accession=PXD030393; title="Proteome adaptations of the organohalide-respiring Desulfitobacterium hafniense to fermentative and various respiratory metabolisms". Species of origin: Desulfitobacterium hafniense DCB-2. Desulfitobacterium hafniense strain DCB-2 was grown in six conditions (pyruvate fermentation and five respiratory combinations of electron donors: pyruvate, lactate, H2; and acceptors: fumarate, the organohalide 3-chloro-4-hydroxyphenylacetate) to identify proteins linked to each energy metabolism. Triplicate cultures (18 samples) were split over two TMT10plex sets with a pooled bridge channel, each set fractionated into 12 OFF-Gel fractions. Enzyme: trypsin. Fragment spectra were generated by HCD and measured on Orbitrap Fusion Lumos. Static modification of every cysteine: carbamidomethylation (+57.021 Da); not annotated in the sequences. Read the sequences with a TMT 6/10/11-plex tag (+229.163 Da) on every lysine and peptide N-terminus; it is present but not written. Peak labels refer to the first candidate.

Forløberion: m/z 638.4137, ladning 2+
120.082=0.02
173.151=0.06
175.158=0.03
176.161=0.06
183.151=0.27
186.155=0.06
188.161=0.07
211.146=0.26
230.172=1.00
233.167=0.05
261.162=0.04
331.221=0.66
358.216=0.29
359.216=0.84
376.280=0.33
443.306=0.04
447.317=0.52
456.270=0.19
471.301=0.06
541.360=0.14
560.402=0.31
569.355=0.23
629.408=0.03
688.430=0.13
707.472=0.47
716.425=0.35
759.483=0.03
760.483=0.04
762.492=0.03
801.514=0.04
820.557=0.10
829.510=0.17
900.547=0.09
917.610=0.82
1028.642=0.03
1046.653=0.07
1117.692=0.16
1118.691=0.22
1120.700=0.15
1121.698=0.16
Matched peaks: 376.28 y(1) +K, 447.32 y(2) +A, 560.40 y(3) +I, 707.47 y(4) +F, 820.56 y(5) +I, 917.61 y(6) +P, 359.22 b(1) +E, 456.27 b(2) +P, 569.36 b(3) +I, 716.43 b(4) +F, 829.51 b(5) +I, 900.55 b(6) +A, 331.22 a(1), 541.36 a(3), 688.43 a(4), 801.51 a(5), 629.41 parent-H2O²⁺, 183.15 int(PI-CO), 211.15 int(PI), 233.17 int(IF-CO), 261.16 int(IF), 358.22 int(PIF), 471.30 int(PIFI), 120.08 Imm-F, 230.17 cleaved tag
Match: EPIFIAK
Match probability: 99%
Runners-up: nothing close
Mods: only the fixed ones
Formula: C56[13C]8H104N10[15N]2O14
Explained intensity: 86%
Backbone bonds with an ion: 6 of 6
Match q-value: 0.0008
From protein: Glutamate-1-semialdehyde 2,1-aminomutase (hemL, B8G2L6)
Position in protein: 36-42